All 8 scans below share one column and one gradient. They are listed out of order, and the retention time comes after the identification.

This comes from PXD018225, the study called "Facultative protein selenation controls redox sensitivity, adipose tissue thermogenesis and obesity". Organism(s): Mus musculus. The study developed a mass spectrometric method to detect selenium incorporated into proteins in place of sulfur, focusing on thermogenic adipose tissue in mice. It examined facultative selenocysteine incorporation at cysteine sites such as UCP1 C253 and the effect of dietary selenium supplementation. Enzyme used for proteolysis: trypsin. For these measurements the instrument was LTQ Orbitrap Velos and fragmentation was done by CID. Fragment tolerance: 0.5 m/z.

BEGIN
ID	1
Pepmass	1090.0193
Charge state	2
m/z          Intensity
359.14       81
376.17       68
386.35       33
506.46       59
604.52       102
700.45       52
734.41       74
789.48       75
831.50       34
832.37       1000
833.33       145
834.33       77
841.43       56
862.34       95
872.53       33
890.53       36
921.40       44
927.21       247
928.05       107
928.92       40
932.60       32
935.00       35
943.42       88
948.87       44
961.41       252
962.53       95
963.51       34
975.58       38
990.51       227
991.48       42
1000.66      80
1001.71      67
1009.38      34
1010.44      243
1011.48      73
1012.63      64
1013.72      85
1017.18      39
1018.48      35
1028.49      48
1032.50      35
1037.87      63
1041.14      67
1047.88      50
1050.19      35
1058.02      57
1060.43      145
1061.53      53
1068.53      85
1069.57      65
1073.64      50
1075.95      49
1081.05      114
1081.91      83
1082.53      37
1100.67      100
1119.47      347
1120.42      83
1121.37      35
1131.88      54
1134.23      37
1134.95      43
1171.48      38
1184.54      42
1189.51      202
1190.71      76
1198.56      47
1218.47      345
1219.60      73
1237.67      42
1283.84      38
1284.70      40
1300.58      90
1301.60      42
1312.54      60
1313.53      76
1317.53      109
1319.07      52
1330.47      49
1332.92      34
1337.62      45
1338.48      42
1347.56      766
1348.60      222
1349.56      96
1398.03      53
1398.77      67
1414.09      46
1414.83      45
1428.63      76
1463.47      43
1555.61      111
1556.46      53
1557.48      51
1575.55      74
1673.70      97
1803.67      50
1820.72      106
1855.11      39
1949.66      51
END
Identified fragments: 376.17 [y1 +K(tmt)], 832.37 [y4 +PMC(nem)], 961.41 [y5 +E], 1060.43 [y6 +V], 1189.51 [y7 +E], 1317.53 [y8 +Q], 1673.70 [y10 +C(nem)Q], 1820.72 [y11 +F], 359.14 [b1 +(tmt)-E], 734.41 [b3 +FC(nem)], 862.34 [b4 +Q], 990.51 [b5 +Q], 1119.47 [b6 +E], 1218.47 [b7 +V], 1347.56 [b8 +E], 1575.55 [b10 +PM], 1803.67 [b11 +C(nem)], 943.42 [y5-H2O], 1171.48 [y7-H2O], 1300.58 [y8-NH3], 1428.63 [y9-NH3], 1330.47 [b8-NH3], 1081.05 [p-H2O++], 833.33 [y4 isotope], 962.53 [y5 isotope], 991.48 [b5 isotope], 1061.53 [y6 isotope], 1120.42 [b6 isotope], 1219.60 [b7 isotope], 1301.60 [y8-NH3 isotope], 1348.60 [b8 isotope]
ID: (tmt)-EFC(nem)QQEVEPMC(nem)K(tmt)
How sure: very high, 99%
RT (min): 63.6

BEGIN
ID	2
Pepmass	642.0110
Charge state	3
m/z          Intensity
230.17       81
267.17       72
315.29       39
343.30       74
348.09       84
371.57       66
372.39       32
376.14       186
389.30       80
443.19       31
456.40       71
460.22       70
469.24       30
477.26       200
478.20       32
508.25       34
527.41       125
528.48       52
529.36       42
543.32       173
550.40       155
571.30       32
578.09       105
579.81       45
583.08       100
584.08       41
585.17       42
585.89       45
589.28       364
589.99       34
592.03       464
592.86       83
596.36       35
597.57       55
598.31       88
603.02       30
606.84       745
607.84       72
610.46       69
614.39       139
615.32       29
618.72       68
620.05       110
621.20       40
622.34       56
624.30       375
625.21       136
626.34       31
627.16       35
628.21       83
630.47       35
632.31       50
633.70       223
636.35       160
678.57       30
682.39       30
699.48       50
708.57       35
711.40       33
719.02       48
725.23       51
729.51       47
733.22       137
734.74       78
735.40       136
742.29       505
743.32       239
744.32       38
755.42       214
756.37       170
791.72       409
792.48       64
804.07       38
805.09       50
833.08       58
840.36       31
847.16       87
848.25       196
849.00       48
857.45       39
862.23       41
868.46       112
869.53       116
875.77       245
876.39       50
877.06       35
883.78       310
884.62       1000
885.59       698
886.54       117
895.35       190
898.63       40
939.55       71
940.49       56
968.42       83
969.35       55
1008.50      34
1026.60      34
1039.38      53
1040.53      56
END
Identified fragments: 460.22 [y3 +C(nem)GR], 742.29 [y6 +PGQ], 791.72 [y13++], 343.30 [b1 +(tmt)-L], 456.40 [b2 +L], 527.41 [b3 +A], 755.42 [b4 +C(nem)], 868.46 [b5 +I], 939.55 [b6 +A], 1026.60 [b7 +S], 592.03 [b8++ +R], 733.22 [b11++ +PGQ], 847.16 [b12++ +C(nem)], 875.77 [b13++ +G], 628.21 [y5-NH3], 583.08 [b8-H2O++], 315.29 [a1], 636.35 [p-H2O+++], 528.48 [b3 isotope], 743.32 [y6 isotope]
ID: (tmt)-LLAC(nem)IASRPGQC(nem)GR
How sure: very high, 99%
RT (min): 54.9

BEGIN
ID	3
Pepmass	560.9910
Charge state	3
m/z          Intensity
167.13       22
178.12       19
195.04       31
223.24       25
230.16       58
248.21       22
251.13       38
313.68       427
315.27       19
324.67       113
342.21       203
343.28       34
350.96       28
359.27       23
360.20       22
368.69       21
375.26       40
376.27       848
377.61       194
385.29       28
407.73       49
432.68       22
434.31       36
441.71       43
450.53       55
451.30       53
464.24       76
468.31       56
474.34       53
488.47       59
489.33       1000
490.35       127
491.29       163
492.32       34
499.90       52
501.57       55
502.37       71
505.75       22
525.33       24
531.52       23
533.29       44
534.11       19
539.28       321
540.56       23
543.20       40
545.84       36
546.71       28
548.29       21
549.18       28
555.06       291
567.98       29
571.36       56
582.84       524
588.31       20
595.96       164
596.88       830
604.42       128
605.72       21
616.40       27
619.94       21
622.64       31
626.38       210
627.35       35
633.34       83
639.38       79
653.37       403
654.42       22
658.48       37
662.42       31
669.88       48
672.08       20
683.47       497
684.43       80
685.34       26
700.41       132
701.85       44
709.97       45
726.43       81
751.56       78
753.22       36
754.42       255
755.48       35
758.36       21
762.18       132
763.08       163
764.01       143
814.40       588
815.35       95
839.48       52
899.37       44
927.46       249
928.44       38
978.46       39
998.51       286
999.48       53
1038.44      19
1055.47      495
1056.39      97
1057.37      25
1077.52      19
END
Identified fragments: 376.27 [y1 +K(tmt)], 489.33 [y2 +L], 626.38 [y3 +H], 313.68 [y3++], 683.47 [y4 +G], 342.21 [y4++], 754.42 [y5 +A], 377.61 [y5++], 434.31 [y6++ +I], 491.29 [y7++ +N], 669.88 [y9++ +C(nem)E], 571.36 [b2 +(tmt)-LC(nem)], 700.41 [b3 +E], 814.40 [b4 +N], 927.46 [b5 +I], 464.24 [b5++], 998.51 [b6 +A], 1055.47 [b7 +G], 596.88 [b8++ +H], 653.37 [b9++ +L], 359.27 [y1-NH3], 315.27 [a1], 555.06 [p-H2O+++], 490.35 [y2 isotope], 627.35 [y3 isotope], 684.43 [y4 isotope], 755.48 [y5 isotope], 815.35 [b4 isotope], 928.44 [b5 isotope], 999.48 [b6 isotope], 1056.39 [b7 isotope]
ID: (tmt)-LC(nem)ENIAGHLK(tmt)
How sure: very high, 99%
RT (min): 43.3

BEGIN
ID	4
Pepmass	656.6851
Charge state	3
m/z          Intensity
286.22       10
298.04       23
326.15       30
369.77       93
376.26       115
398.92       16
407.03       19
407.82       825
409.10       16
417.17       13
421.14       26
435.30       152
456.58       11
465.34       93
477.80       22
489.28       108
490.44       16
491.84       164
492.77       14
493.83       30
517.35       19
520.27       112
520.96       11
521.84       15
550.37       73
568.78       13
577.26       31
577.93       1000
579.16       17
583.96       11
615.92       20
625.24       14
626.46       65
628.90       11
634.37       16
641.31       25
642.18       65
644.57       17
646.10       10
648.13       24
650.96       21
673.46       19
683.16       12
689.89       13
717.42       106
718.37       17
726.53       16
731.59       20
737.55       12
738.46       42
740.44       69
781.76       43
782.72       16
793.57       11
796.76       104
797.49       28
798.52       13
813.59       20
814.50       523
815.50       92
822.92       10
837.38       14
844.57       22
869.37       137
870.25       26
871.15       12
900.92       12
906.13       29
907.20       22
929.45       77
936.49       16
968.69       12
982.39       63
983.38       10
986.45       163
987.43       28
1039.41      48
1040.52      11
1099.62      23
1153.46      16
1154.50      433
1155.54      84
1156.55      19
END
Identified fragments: 376.26 [y1 +K(tmt)], 489.28 [y2 +L], 717.42 [y3 +C(nem)], 814.50 [y4 +P], 407.82 [y4++], 929.45 [y5 +D], 465.34 [y5++], 986.45 [y6 +G], 493.83 [y6++], 1099.62 [y7 +L], 550.37 [y7++], 615.92 [y8++ +M], 738.46 [b4], 369.77 [b4++], 869.37 [b5 +M], 435.30 [b5++], 982.39 [b6 +L], 491.84 [b6++], 1039.41 [b7 +G], 520.27 [b7++], 1154.50 [b8 +D], 577.93 [b8++], 626.46 [b9++ +P], 740.44 [b10++ +C(nem)], 796.76 [b11++ +L], 490.44 [y2 isotope], 718.37 [y3 isotope], 815.50 [y4 isotope], 870.25 [b5 isotope], 983.38 [b6 isotope], 987.43 [y6 isotope], 1040.52 [b7 isotope], 1155.54 [b8 isotope]
ID: (tmt)-HEELMLGDPC(nem)LK(tmt)
How sure: very high, 99%
RT (min): 55.1

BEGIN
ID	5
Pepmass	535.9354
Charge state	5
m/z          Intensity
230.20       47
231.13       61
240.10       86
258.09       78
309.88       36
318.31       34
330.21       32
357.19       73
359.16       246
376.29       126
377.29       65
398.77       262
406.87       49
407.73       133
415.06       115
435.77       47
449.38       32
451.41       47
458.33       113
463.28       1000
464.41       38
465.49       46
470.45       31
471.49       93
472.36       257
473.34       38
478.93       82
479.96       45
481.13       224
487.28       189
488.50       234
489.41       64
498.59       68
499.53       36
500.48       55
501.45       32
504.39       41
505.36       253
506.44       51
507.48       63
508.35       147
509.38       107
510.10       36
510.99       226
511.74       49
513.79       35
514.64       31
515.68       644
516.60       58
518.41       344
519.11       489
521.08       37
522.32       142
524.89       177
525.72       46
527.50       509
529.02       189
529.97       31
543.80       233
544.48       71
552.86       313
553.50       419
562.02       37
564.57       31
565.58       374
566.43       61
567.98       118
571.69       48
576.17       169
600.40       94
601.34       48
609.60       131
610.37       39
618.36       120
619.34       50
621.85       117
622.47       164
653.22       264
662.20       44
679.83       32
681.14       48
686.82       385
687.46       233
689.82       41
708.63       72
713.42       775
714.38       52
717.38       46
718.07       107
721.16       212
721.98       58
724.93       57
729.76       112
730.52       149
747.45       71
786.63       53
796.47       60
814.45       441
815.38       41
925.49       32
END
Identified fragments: 376.29 [y1 +K(tmt)], 505.36 [y2 +E], 618.36 [y3 +I], 488.50 [y4++ +K(tmt)], 552.86 [y5++ +E], 609.60 [y6++ +L], 653.22 [y7++ +S], 478.93 [y8+++ +E], 814.45 [b3 +(tmt)-QK(tmt)V], 407.73 [b3++], 565.58 [b6++ +DSL], 621.85 [b7++ +L], 359.16 [y1-NH3], 487.28 [y2-H2O], 600.40 [y3-H2O], 721.16 [b9-H2O++], 330.21 [a1], 687.46 [a2], 686.82 [b8++ or b12+++], 506.44 [y2 isotope], 619.34 [y3 isotope], 815.38 [b3 isotope]
ID: (tmt)-QK(tmt)VDSLLESLEK(tmt)IEK(tmt)
How sure: very high, 99%
RT (min): 91.7

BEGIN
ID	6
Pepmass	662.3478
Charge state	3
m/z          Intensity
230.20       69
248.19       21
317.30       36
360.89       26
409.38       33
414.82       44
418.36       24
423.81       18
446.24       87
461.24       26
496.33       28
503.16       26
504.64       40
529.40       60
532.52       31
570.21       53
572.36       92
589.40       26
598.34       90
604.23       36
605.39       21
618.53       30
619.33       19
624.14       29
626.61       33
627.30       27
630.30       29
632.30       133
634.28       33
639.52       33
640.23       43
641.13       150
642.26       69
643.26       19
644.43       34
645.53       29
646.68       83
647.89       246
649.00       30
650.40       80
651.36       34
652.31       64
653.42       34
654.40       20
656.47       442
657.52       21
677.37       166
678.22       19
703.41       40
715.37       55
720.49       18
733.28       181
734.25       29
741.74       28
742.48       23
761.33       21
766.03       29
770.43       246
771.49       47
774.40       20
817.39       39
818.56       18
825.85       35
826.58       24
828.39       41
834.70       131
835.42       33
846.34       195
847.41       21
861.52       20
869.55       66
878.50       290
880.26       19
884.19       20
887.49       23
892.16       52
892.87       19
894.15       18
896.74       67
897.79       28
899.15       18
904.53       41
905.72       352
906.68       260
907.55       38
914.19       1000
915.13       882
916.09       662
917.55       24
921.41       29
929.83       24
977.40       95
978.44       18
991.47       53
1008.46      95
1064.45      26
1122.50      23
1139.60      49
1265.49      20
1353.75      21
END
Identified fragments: 589.40 [y3 +GK(tmt)R], 921.41 [y6 +SNM], 1008.46 [y7 +S], 1139.60 [y8 +M], 570.21 [y8++], 1353.75 [y10 +TI], 677.37 [y10++], 770.43 [y12++ +GE], 834.70 [y13++ +E], 446.24 [b2 +(tmt)-SE], 503.16 [b3 +G], 632.30 [b4 +E], 733.28 [b5 +T], 846.34 [b6 +I], 977.40 [b7 +M], 1064.45 [b8 +S], 1265.49 [b10 +SN], 905.72 [b13++ +MGK(tmt)], 572.36 [y3-NH3], 817.39 [y5-NH3], 828.39 [b6-H2O], 656.47 [p-H2O+++], 734.25 [b5 isotope], 818.56 [y5-NH3 isotope], 847.41 [b6 isotope], 978.44 [b7 isotope]
ID: (tmt)-SEGETIMSSNMGK(tmt)R
How sure: very high, 99%
RT (min): 20.1

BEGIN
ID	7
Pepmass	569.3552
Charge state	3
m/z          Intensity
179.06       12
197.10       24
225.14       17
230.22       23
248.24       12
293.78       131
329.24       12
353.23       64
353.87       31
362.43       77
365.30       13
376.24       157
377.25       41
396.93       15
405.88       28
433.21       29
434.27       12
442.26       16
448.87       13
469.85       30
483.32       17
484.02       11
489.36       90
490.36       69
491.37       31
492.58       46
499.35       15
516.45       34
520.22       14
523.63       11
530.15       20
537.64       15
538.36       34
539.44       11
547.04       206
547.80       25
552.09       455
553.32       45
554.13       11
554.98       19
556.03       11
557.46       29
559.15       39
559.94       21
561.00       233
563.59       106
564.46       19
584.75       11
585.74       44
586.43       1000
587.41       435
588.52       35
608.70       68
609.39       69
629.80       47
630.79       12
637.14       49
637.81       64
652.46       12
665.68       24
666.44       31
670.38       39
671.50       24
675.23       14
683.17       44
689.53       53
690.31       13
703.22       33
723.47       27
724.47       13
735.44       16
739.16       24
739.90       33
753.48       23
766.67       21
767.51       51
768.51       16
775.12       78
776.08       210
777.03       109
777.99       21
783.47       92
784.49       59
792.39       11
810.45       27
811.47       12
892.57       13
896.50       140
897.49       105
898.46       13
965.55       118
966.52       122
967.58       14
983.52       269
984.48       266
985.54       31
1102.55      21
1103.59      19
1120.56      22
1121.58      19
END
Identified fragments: 376.24 [y1 +K(tmt)], 489.36 [y2 +I], 586.43 [y3 +P], 293.78 [y3++], 723.47 [y4 +H], 810.45 [y5 +S], 405.88 [y5++], 689.53 [y9++], 670.38 [b3 +(tmt)-VIC(nem)], 783.47 [b4 +I], 896.50 [b5 +L], 983.52 [b6 +S], 1120.56 [b7 +H], 561.00 [b7++], 609.39 [b8++ +P], 965.55 [b6-H2O], 552.09 [b7-H2O++], 563.59 [p-H2O+++], 377.25 [y1 isotope], 587.41 [y3 isotope], 724.47 [y4 isotope], 784.49 [b4 isotope], 811.47 [y5 isotope], 1121.58 [b7 isotope]
ID: (tmt)-VIC(nem)ILSHPIK(tmt)
How sure: very high, 99%
RT (min): 66.6

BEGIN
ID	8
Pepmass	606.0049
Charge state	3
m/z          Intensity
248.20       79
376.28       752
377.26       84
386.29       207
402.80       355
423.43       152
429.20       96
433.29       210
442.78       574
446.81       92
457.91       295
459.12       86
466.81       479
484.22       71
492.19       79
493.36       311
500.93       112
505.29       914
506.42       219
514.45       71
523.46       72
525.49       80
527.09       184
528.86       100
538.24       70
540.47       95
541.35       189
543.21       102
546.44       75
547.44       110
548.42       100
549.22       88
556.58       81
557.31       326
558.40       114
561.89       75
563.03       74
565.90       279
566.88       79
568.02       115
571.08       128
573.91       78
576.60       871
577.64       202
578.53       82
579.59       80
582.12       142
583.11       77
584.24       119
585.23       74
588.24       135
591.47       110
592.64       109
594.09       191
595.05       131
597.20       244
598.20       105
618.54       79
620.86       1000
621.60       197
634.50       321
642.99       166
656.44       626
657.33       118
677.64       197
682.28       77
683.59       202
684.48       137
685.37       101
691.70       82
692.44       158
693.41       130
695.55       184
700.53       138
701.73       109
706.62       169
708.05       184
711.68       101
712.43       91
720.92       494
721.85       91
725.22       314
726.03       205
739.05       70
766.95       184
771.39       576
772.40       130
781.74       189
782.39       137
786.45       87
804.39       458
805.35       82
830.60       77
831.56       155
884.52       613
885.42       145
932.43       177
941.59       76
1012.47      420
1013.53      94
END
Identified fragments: 376.28 [y1 +K(tmt)], 505.29 [y2 +E], 804.39 [y4 +C(nem)A], 402.80 [y4++], 932.43 [y5 +Q], 466.81 [y5++], 523.46 [y6++ +I], 771.39 [b5], 386.29 [b5++], 884.52 [b6 +I], 442.78 [b6++], 1012.47 [b7 +Q], 620.86 [b8++ +C(nem)], 656.44 [b9++ +A], 720.92 [b10++ +E], 514.45 [y6-H2O++], 377.26 [y1 isotope], 506.42 [y2 isotope], 772.40 [b5 isotope], 805.35 [y4 isotope], 885.42 [b6 isotope], 1013.53 [b7 isotope]
ID: (tmt)-LVEEAIQC(nem)AEK(tmt)
How sure: very high, 99%
RT (min): 83.0